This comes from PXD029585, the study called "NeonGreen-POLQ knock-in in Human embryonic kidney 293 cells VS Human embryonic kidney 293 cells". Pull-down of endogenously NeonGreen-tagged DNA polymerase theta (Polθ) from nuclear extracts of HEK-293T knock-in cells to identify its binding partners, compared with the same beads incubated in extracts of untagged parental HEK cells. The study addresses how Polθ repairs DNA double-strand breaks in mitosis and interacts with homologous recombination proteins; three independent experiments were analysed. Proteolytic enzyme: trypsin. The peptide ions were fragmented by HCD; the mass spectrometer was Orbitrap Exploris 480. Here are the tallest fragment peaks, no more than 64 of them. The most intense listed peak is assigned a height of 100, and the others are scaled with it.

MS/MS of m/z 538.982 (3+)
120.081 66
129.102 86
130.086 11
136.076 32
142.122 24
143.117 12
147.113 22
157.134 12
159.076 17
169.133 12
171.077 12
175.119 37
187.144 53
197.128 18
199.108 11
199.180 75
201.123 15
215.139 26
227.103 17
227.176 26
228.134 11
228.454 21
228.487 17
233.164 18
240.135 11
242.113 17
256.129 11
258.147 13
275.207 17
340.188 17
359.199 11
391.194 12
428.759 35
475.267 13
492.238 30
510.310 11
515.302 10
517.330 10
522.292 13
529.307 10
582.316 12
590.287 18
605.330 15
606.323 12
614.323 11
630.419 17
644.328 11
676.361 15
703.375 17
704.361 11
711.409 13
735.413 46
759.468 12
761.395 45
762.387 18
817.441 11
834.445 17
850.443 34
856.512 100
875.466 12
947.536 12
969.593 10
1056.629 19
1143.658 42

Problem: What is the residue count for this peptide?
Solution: The peptide is 15 residues long.

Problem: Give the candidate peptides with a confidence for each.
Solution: LTSAVSSLPELLEKK
ID confidence: high, 99%

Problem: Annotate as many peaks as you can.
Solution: 129.102 [y1-H2O+]; 130.086 [y1-NH3+]; 147.113 [y1+]; 187.144 [a2+]; 197.128 [b2-H2O+]; 215.139 [b2+]; 240.135 [int(SAV-H2O)]; 258.147 [int(SAV)]; 275.207 [y2+]; 340.188 [int(LPE)]; 428.759 [y7++]; 517.330 [y4+]; 582.316 [int(PELLE)]; 630.419 [y5+]; 856.512 [y7+]; 969.593 [y8+]; 1056.629 [y9+]; 1143.658 [y10+]

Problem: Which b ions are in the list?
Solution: b2.